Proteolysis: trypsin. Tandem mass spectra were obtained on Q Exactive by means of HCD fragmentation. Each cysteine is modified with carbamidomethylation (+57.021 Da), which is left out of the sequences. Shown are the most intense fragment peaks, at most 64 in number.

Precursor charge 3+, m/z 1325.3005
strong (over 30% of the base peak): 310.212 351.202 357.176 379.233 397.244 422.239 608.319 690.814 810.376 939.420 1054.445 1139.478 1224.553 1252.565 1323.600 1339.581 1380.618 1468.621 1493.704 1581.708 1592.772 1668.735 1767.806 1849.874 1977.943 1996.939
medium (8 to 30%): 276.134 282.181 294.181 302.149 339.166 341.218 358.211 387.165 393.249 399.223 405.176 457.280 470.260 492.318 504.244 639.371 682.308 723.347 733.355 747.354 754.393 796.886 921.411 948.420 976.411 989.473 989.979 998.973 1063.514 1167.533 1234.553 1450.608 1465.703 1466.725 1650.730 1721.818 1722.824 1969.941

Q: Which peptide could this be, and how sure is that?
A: FTAEEFNHYLAGLVEQFPIVSIEDGLDESDWAGFK (99%)

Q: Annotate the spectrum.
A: y15 1668.735, y11 1224.553, y13 1468.621, y5 608.319, b13 1493.704, b10 1252.565, b11 1323.600, y3 351.202, y4 422.239, y9 1054.445, y12 1339.581, y18 1977.943, b12 1380.618, PIV internal 310.212, b9 1139.478, y7 810.376, VEQ internal 357.176, b14 1592.772, y8 939.420, b17 1996.939, y14 1581.708, y16 1767.806, b16 1849.874, b12(2+) 690.814, PIVS internal 397.244, b15 isotope 1722.824, y6 723.347, b8 976.411, y2 294.181, b15 1721.818, b17(2+) 998.973, y13-18 1450.608, b13(2+) 747.354, EQF-18 internal 387.165, a13 1465.703, y10 1167.533, EQF internal 405.176, FPI internal 358.211, y18(2+) isotope 989.979, b3-18 302.149, GLVE internal 399.223, y8-18 921.411, y15-18 1650.730, b10-18 1234.553, QF internal 276.134, AGLV internal 341.218, PIVSIE internal 639.371, FPIV internal 457.280, a8 948.420, b14(2+) 796.886, VEQF internal 504.244, y18(2+) 989.473, VEQ-18 internal 339.166, LVEQ internal 470.260

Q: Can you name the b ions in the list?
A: b8, b9, b10, b11, b12, b13, b14, b15, b16 and b17.

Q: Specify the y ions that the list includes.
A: y2, y3, y4, y5, y6, y7, y8, y9, y10, y11, y12, y13, y14, y15, y16 and y18.